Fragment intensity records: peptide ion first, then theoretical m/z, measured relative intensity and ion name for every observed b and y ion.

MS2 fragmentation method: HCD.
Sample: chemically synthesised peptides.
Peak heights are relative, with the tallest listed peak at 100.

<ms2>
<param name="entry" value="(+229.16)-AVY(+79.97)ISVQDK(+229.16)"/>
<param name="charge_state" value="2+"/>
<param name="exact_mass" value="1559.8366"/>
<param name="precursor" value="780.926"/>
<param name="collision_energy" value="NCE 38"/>
<mz>301.207 376.276 400.276 491.303 619.361 643.305 718.430 756.389 805.462 843.422 918.546 942.490 1070.548 1161.575 1185.575 1260.644</mz>
<I>74 100 45 20 22 27 11 14 21 7 9 4 4 6 12 6</I>
<ion>"b1" "y1" "b2" "y2" "y3" "b3" "y4" "b4" "y5" "b5" "y6" "b6" "b7" "y7" "b8" "y8"</ion>
</ms2>

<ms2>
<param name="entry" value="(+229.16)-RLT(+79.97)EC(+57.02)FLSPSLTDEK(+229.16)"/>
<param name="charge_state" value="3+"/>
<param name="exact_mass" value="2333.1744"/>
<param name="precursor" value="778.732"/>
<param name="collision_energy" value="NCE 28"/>
<mz>340.688 376.276 405.210 485.225 505.318 509.785 553.301 558.759 609.843 615.301 620.345 658.817 721.393 750.860 807.402 834.477 857.925 915.439 921.509 1018.562 1105.594 1218.678 1229.595</mz>
<I>10 38 13 26 36 82 22 55 24 100 38 63 78 23 19 22 7 9 15 68 28 11 8</I>
<ion>"b3 2+" "y1" "b4 2+" "b5 2+" "y2" "y7 2+" "y8 2+" "b6 2+" "y9 2+" "b7 2+" "y3" "b8 2+" "y4" "b10 2+" "b11 2+" "y5" "b12 2+" "b13 2+" "y6" "y7" "y8" "y9" "b7"</ion>
</ms2>

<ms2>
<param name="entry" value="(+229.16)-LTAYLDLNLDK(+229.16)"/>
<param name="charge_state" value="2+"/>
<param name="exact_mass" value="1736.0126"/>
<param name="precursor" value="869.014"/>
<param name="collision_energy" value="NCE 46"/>
<mz>343.254 376.276 444.302 491.303 515.339 604.387 678.402 718.430 791.486 831.514 906.513 946.541 1019.597 1133.640</mz>
<I>100 95 80 16 76 11 40 7 9 8 38 4 3 3</I>
<ion>"b1" "y1" "b2" "y2" "b3" "y3" "b4" "y4" "b5" "y5" "b6" "y6" "b7" "b8"</ion>
</ms2>

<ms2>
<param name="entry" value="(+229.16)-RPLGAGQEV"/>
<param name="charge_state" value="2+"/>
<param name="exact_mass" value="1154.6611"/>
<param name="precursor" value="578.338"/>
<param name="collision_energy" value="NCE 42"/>
<mz>118.086 247.129 327.218 362.737 386.271 391.248 455.277 519.798 596.408 653.430 724.467 770.404 781.488 909.547 1038.589</mz>
<I>29 4 14 12 42 44 100 61 3 10 13 10 44 24 5</I>
<ion>"y1" "y2" "b4 2+" "b5 2+" "b1" "b6 2+" "b7 2+" "b8 2+" "b3" "b4" "b5" "y8" "b6" "b7" "b8"</ion>
</ms2>

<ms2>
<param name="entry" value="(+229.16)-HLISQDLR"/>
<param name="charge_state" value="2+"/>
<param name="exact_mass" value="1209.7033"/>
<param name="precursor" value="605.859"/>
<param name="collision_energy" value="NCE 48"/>
<mz>175.119 288.203 367.229 403.230 480.313 531.289 593.397 618.321 680.429 731.405 844.489 923.515</mz>
<I>57 100 55 2 30 1 8 3 1 3 3 2</I>
<ion>"y1" "y2" "b1" "y3" "b2" "y4" "b3" "y5" "b4" "y6" "y7" "b6"</ion>
</ms2>

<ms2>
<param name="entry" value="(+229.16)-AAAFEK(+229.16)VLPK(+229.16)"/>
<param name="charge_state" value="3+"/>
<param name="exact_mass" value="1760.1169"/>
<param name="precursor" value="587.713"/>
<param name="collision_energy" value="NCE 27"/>
<mz>301.207 372.244 376.276 443.282 473.328 521.873 538.829 586.413 590.350 644.905 659.929 685.481 695.447 719.393 730.966</mz>
<I>15 5 6 5 63 42 18 22 5 100 10 5 9 10 19</I>
<ion>"b1" "b2" "y1" "b3" "y2" "y5 2+" "b6 2+" "y3" "b4" "b8 2+" "y7 2+" "y4" "y8 2+" "b5" "y9 2+"</ion>
</ms2>

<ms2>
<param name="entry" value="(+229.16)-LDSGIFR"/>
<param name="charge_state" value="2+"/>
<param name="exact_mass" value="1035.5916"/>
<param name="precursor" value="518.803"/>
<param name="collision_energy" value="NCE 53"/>
<mz>175.119 322.187 343.254 458.281 492.293 545.313 579.325 602.335 694.352</mz>
<I>100 16 31 93 6 58 52 79 5</I>
<ion>"y1" "y2" "b1" "b2" "y4" "b3" "y5" "b4" "y6"</ion>
</ms2>

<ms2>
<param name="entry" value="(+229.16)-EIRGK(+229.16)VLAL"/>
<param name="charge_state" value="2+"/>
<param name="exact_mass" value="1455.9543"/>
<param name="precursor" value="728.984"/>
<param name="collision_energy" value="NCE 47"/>
<mz>132.102 203.139 359.213 415.292 472.297 493.340 521.842 549.882 571.377 627.919 628.398 685.419 829.571 1098.756 1141.746</mz>
<I>5 4 100 15 26 15 7 9 10 8 18 36 11 5 4</I>
<ion>"y1" "y2" "b1" "y4" "b2" "y7 2+" "b5 2+" "y8 2+" "b6 2+" "b7 2+" "b3" "b4" "y6" "y8" "b6"</ion>
</ms2>

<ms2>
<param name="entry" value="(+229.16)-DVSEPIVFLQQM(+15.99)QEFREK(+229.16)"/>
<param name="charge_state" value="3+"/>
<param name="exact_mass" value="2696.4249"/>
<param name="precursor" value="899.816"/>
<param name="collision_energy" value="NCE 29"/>
<mz>345.197 376.276 404.748 444.266 505.318 531.298 660.340 870.477 969.545 1019.553 1065.589 1116.614 1127.591 1229.698</mz>
<I>50 38 25 38 12 25 100 50 62 38 12 25 12 25</I>
<ion>"b1" "y1" "y4 2+" "b2" "y2" "b3" "b4" "b6" "b7" "y14 2+" "y6" "b8" "y16 2+" "b9"</ion>
</ms2>

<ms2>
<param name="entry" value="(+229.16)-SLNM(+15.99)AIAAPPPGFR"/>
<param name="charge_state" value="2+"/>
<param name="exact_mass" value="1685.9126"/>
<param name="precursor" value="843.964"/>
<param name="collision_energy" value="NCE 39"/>
<mz>175.119 317.202 322.187 371.206 430.286 476.262 544.329 573.314 670.367 691.365 741.404 762.402 875.486 925.525 946.523 996.562 1017.560 1308.718</mz>
<I>42 71 4 5 38 18 48 21 100 7 29 21 10 24 7 30 11 4</I>
<ion>"y1" "b1" "y2" "y7 2+" "b2" "y4" "b3" "y5" "y6" "b4" "y7" "b5" "b6" "y9" "b7" "y10" "b8" "b11"</ion>
</ms2>

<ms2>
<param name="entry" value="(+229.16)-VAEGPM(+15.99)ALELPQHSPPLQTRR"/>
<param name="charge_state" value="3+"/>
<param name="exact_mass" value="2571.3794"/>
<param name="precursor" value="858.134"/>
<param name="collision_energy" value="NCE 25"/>
<mz>175.119 329.239 529.318 658.863 715.405 836.468 853.443 867.516 1022.541 1091.607 1122.581 1143.592 1199.641</mz>
<I>33 22 22 22 67 22 100 11 22 11 22 22 22</I>
<ion>"y1" "b1" "b3" "y11 2+" "y12 2+" "y14 2+" "b14 2+" "y7" "y18 2+" "y9" "y20 2+" "b9" "b20 2+"</ion>
</ms2>

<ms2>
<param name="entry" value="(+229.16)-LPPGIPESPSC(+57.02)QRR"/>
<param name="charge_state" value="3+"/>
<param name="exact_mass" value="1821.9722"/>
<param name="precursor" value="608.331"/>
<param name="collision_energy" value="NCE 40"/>
<mz>175.119 310.158 331.220 343.254 353.674 402.201 440.307 445.717 459.279 510.238 558.764 594.381 615.306 619.309 643.817 692.344 706.341 707.465 740.870 803.394 824.938 890.426 933.561 1019.469 1116.521 1286.627 1383.680</mz>
<I>47 1 3 100 1 11 11 39 2 2 43 57 3 2 8 32 2 21 40 5 2 6 2 2 14 1 2</I>
<ion>"y1" "y4 2+" "y2" "b1" "y5 2+" "y6 2+" "b2" "y7 2+" "y3" "y8 2+" "y9 2+" "b4" "y10 2+" "y4" "y11 2+" "y12 2+" "y5" "b5" "y13 2+" "y6" "b13 2+" "y7" "b7" "y8" "y9" "y11" "y12"</ion>
</ms2>

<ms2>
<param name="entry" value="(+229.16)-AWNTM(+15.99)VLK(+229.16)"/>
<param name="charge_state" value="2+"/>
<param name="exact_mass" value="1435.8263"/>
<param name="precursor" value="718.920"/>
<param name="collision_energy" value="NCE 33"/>
<mz>301.207 376.276 487.287 489.360 588.428 601.330 702.377 735.464 836.511 849.413 948.481 950.554 1061.565 1136.634</mz>
<I>100 82 54 53 34 48 41 8 11 15 12 17 15 20</I>
<ion>"b1" "y1" "b2" "y2" "y3" "b3" "b4" "y4" "y5" "b5" "b6" "y6" "b7" "y7"</ion>
</ms2>

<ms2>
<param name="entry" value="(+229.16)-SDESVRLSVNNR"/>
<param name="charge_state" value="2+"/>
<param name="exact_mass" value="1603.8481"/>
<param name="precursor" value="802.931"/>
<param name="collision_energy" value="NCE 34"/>
<mz>175.119 289.162 317.202 403.205 432.229 522.799 561.272 587.320 589.305 644.834 648.304 702.389 715.875 747.372 903.473 1044.591 1173.633 1430.744</mz>
<I>41 5 5 2 30 20 9 100 5 7 2 11 14 7 7 5 7 9</I>
<ion>"y1" "y2" "b1" "y3" "b2" "y9 2+" "b3" "y10 2+" "y5" "y11 2+" "b4" "y6" "b11 2+" "b5" "b6" "y9" "y10" "b11"</ion>
</ms2>